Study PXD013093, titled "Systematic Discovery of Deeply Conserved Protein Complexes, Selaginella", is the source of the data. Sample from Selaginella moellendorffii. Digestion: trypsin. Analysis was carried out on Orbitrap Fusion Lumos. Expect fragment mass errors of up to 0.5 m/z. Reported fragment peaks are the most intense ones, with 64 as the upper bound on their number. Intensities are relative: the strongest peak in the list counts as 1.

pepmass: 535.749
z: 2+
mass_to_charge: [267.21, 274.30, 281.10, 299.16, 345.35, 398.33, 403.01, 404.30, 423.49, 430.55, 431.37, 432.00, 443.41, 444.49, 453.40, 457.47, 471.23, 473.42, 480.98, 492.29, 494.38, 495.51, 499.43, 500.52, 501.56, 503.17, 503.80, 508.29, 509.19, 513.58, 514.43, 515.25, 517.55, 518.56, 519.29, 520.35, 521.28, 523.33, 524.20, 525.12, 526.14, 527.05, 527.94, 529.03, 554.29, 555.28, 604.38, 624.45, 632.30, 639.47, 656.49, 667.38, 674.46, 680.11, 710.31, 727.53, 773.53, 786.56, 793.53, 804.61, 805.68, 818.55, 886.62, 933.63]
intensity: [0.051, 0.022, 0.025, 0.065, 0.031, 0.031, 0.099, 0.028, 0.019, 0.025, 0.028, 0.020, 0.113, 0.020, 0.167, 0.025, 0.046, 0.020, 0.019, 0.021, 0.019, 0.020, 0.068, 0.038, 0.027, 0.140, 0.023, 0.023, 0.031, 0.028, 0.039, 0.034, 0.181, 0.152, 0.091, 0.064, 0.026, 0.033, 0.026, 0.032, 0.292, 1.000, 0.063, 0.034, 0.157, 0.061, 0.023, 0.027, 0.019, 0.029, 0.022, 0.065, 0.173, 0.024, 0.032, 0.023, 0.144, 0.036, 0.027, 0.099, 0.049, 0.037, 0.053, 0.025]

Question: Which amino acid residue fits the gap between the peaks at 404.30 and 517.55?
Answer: It works out to 113.25, which fits leucine or isoleucine (L/I) (residue mass 113.08).

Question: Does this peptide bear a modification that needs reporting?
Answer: Nope.

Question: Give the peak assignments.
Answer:
m/z 403.01: y7^2 or b7^2
m/z 404.30: y3
m/z 453.40: b8^2
m/z 499.43: y4-H2O
m/z 517.55: y4
m/z 527.05: p-H2O^2
m/z 554.29: b5
m/z 555.28: b5 M+1
m/z 667.38: b6
m/z 804.61: y7
m/z 805.68: y7 M+1

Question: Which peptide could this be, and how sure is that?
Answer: HETADIHTF
Conf.: confident
Alternatives: n/a

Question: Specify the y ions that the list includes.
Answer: y3, y4 and y7.

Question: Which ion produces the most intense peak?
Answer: Assignment for m/z 527.05: p-H2O^2, i.e. the whole peptide after loss of water.

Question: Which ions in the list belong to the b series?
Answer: b5, b6 and b8.

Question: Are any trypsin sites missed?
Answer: It has none.